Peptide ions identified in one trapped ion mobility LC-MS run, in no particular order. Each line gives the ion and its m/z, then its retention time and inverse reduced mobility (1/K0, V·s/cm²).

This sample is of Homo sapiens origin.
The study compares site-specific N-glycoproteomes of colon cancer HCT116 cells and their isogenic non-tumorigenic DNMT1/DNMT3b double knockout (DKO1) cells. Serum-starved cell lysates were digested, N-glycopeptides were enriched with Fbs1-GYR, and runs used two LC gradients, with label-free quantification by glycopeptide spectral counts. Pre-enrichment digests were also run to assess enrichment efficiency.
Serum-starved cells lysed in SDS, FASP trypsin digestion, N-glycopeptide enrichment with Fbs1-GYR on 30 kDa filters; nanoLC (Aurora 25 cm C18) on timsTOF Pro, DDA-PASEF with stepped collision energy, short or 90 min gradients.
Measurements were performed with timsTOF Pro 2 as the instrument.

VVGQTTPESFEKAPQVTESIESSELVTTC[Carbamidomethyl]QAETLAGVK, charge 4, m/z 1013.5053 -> 1/K0 1.163, RT 42.8 min
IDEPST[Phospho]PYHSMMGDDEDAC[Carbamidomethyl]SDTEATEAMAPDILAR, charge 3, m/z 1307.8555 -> 1/K0 1.154, RT 42.3 min
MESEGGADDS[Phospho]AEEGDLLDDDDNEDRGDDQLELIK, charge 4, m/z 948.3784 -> 1/K0 1.083, RT 39.6 min
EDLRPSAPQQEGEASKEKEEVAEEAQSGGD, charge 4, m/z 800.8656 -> 1/K0 0.840, RT 20.1 min
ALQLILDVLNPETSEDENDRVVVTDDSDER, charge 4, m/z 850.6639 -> 1/K0 1.013, RT 48.4 min
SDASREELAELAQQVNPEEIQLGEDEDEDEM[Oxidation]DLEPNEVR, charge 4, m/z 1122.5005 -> 1/K0 1.015, RT 44.0 min
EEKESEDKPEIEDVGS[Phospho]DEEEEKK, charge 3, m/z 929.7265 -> 1/K0 1.016, RT 14.5 min
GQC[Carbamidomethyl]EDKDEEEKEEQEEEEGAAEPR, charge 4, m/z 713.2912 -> 1/K0 0.813, RT 12.3 min
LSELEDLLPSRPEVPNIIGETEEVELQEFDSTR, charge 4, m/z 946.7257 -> 1/K0 1.067, RT 50.4 min
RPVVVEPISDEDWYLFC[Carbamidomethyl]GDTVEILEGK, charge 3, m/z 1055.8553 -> 1/K0 1.088, RT 49.8 min
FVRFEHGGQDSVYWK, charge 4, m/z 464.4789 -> 1/K0 0.813, RT 23.0 min
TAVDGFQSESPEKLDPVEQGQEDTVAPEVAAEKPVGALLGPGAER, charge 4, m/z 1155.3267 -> 1/K0 1.140, RT 40.4 min
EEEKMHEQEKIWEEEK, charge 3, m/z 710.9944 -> 1/K0 0.942, RT 19.0 min
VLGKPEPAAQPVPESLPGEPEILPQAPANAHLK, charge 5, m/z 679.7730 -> 1/K0 0.991, RT 35.4 min
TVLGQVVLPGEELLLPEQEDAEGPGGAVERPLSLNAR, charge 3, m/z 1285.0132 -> 1/K0 1.209, RT 49.1 min
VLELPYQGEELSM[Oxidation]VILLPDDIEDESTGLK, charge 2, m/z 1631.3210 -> 1/K0 1.447, RT 50.9 min
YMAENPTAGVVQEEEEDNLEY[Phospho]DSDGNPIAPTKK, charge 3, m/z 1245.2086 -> 1/K0 1.143, RT 36.3 min
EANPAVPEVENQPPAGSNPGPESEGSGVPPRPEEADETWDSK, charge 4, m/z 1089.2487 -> 1/K0 0.977, RT 30.2 min
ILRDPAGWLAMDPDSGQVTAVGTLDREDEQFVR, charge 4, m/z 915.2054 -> 1/K0 1.074, RT 43.7 min
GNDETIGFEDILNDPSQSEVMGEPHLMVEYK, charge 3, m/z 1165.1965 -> 1/K0 1.100, RT 47.2 min
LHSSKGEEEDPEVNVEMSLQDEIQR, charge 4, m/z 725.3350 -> 1/K0 0.842, RT 31.0 min
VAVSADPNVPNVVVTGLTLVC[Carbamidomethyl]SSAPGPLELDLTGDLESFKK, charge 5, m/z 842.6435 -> 1/K0 1.088, RT 51.7 min
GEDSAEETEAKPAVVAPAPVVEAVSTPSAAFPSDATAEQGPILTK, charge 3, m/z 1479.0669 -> 1/K0 1.258, RT 43.3 min
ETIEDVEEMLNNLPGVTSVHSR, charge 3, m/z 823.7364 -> 1/K0 1.002, RT 48.7 min
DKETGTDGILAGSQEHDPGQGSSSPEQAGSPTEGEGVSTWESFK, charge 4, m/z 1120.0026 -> 1/K0 0.983, RT 32.9 min
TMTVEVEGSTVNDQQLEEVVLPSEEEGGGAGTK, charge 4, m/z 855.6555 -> 1/K0 1.082, RT 40.7 min
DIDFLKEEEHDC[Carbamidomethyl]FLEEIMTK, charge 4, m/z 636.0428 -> 1/K0 0.870, RT 46.7 min
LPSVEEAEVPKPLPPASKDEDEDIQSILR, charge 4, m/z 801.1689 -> 1/K0 1.056, RT 38.0 min
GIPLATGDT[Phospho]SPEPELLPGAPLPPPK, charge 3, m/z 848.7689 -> 1/K0 0.946, RT 47.8 min
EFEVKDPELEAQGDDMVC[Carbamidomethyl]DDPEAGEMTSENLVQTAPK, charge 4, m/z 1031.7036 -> 1/K0 1.126, RT 39.0 min
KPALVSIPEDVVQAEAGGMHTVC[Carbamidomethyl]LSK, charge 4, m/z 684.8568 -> 1/K0 0.928, RT 39.4 min
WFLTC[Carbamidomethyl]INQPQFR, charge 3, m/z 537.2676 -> 1/K0 0.782, RT 41.2 min
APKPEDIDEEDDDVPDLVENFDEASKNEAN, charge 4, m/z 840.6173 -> 1/K0 0.904, RT 39.6 min
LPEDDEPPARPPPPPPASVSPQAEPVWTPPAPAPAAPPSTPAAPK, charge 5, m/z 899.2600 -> 1/K0 1.156, RT 37.8 min
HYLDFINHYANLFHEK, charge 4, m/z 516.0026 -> 1/K0 0.794, RT 39.8 min
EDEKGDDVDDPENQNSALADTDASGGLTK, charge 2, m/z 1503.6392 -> 1/K0 1.355, RT 23.8 min
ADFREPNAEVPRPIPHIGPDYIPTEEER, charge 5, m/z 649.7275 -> 1/K0 0.904, RT 32.9 min
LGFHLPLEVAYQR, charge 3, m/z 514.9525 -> 1/K0 0.804, RT 38.5 min